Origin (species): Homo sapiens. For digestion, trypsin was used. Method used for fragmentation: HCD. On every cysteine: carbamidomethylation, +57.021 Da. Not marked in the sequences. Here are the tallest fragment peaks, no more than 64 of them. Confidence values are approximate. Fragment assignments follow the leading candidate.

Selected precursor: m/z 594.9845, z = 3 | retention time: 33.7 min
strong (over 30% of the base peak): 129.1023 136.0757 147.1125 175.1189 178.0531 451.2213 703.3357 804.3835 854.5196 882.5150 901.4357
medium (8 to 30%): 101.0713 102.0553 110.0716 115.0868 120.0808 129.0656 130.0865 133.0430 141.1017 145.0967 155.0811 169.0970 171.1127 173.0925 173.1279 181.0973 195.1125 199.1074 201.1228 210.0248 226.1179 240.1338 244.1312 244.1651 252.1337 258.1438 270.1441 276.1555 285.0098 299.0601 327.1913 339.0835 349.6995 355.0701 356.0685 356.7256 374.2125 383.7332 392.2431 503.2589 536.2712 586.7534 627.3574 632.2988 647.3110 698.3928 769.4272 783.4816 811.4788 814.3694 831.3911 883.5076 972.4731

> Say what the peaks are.
- y1 +R, 175.1189
- y3 +AQ, 374.2125
- y4 +E, 503.2589
- y4²⁺, 252.1337
- y5 +E, 632.2988
- y6 +A, 703.3357
- y7 +T, 804.3835
- y8 +P, 901.4357
- y8²⁺, 451.2213
- y9 +A, 972.4731
- b5, 627.3574
- b7 +LA, 811.4788
- b8 +A, 882.5150
- a7, 783.4816
- a8, 854.5196
- int(AAP), 240.1338
- int(APT), 270.1441
- imm. Q, 101.0713
- imm. E, 102.0553

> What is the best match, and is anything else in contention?
RKNLDLAAPTAEEAQR
Confidence in the match: 90%
Runners-up: RKNLDALAPTAEEAQR - 10%
These differ by one swap of neighbours.

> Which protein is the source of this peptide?
1-phosphatidylinositol 4,5-bisphosphate phosphodiesterase delta-3 (PLCD3, Q8N3E9), residues 147 to 162.

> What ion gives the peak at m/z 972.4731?
You are looking at y9 at m/z 972.4731, which corresponds to the last 9 residues (APTAEEAQR), charge 1+.

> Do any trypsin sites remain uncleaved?
Yes, 2; the enzyme did not cut after R1 and K2.